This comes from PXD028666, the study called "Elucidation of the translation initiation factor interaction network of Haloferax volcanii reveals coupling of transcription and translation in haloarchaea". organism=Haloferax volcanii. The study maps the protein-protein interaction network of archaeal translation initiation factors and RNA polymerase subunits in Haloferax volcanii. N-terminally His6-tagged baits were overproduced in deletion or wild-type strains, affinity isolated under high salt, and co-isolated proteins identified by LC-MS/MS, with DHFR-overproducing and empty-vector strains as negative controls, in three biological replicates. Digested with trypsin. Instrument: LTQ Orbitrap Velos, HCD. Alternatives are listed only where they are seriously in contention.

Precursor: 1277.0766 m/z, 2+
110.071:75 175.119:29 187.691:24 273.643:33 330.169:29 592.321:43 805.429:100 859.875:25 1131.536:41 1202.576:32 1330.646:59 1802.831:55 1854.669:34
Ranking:
1. TVEM[Oxidation]HHEEVDQAGPGDNVGFNVR (confidence 0.90)
Modified residues: oxidation on M4
Molecular formula: C106H161N33O39S
Theoretical neutral mass: 2552.1350 Da
Precursor mass error: +1.4 ppm
Matched intensity: 80%
Precursor neutral mass: 2552.139 Da
Order taken from the database: T1-E3, M4-H6, E7-D10, G13-D16, N17-V18, G19-V22
Labelled peaks: 110.071 H immonium; 175.119 y(1); 330.169 b(3); 592.321 y(5); 805.429 y(7); 1131.536 y(11); 1202.576 y(12); 1330.646 y(13); 1802.831 y(17)